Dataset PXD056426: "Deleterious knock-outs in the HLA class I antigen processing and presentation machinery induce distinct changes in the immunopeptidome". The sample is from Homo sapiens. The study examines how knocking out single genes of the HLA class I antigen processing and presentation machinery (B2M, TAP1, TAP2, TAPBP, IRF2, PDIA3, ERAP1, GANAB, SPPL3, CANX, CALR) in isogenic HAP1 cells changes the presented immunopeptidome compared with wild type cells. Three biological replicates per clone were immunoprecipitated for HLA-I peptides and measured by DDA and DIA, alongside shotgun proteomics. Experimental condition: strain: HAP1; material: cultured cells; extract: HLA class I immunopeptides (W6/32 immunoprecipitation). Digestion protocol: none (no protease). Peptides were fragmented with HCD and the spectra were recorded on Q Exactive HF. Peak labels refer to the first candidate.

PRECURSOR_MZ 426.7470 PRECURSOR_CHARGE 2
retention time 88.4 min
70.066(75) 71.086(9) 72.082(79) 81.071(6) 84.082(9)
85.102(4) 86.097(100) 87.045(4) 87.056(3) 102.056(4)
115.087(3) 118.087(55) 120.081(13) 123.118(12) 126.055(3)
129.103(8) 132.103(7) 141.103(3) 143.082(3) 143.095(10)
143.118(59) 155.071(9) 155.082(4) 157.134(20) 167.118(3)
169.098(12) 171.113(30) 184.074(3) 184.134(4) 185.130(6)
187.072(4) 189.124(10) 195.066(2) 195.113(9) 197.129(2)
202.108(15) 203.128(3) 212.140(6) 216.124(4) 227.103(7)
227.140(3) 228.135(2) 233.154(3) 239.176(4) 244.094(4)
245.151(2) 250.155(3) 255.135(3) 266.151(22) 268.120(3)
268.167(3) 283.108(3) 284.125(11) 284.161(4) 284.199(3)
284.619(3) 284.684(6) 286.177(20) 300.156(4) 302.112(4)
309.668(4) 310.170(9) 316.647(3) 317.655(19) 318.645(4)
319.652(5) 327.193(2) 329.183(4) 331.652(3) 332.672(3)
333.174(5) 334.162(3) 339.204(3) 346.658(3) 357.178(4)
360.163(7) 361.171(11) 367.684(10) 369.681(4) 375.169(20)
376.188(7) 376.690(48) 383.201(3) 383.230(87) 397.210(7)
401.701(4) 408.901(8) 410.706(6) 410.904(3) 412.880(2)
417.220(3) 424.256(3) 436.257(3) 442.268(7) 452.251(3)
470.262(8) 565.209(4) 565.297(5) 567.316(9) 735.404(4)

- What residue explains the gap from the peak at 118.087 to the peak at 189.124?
  gap=71.037; residue=alanine (A); residue mass=71.037

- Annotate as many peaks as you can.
  118.087 = y1; 189.124 = y2; 286.177 = y3; 383.230 = y4; 171.113 = b2; 284.199 = b3; 470.262 = b5; 567.316 = b6; 735.404 = b8; 268.167 = y3-H2O; 452.251 = b5-H2O; 143.118 = a2; 442.268 = a5; 141.103 = PA-CO internal; 167.118 = PP-CO internal; 169.098 = PA internal; 187.072 = GE internal; 195.113 = PP internal; 227.103 = EP internal; 266.151 = PPA internal; 284.125 = GEP internal; 300.156 = LGE internal; 397.210 = LGEP internal; 70.066 = P immonium; 72.082 = V immonium; 86.097 = L/I immonium; 102.056 = E immonium

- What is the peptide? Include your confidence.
  * GLLGEPPAV (very high, 99%)

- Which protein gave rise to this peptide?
  Ribonucleoprotein PTB-binding 2 (RAVER2, Q9HCJ3), residues 435 to 443.

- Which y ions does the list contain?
  y1, y2, y3 and y4.

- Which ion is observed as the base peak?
  The ion L/I immonium gives the peak at m/z 86.097; it corresponds to the immonium ion of leucine or isoleucine.